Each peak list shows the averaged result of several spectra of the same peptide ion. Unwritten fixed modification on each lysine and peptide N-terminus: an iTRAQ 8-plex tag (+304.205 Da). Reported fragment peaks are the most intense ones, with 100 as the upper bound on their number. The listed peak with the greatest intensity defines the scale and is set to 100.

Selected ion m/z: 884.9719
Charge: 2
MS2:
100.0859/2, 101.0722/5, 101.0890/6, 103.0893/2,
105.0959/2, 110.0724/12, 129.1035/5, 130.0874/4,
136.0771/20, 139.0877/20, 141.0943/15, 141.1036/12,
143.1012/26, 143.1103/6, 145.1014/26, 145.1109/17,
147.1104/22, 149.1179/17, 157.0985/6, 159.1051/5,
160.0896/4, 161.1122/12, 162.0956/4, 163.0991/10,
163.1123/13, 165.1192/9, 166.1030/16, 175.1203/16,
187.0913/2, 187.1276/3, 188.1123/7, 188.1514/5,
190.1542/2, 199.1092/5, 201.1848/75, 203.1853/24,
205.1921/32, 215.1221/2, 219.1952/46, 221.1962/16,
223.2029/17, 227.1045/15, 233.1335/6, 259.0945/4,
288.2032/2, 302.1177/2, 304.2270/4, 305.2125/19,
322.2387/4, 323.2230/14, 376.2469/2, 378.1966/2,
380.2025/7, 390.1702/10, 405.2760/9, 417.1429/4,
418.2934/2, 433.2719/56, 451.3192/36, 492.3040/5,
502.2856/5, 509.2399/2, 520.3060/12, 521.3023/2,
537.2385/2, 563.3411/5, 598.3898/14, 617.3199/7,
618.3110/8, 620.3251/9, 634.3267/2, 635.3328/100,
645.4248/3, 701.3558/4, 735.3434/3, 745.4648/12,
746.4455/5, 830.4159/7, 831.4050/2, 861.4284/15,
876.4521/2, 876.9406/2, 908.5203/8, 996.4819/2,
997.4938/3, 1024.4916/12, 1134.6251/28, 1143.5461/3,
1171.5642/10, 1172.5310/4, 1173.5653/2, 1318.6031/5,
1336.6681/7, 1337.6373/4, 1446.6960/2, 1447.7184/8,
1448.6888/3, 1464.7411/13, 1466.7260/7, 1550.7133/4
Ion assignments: 451.3192 y1+, 598.3898 y2+, 745.4648 y3+, 908.5203 y4+, 1134.6251 y6+, 1336.6681 y8+, 433.2719 b1+, 520.3060 b2+, 635.3328 b3+, 861.4284 b5+, 1024.4916 b6+, 1171.5642 b7+, 617.3199 b3-H2O+, 618.3110 b3-NH3+, 405.2760 a1+, 492.3040 a2+, 876.4521 precursor-NH3++, 390.1702 int PEY, 537.2385 int PEYF, 101.0722 imm. Q, 136.0771 imm. Y, 305.2125 cleaved tag, 521.3023 b2+ iso1, 876.9406 precursor-NH3++ iso1
Proposed sequence: QSDPEYFFK
Confidence: near certain, 99%
Also possible: none in contention
Chemical formula: C69[13C]14H121N17[15N]2O23
Calculated monoisotopic mass: 1767.9293 Da
Bond coverage: 7 of 8
Stretches of unproven order: P4-E5

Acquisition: The sample was sourced from Escherichia coli. Fragment ions were generated by HCD.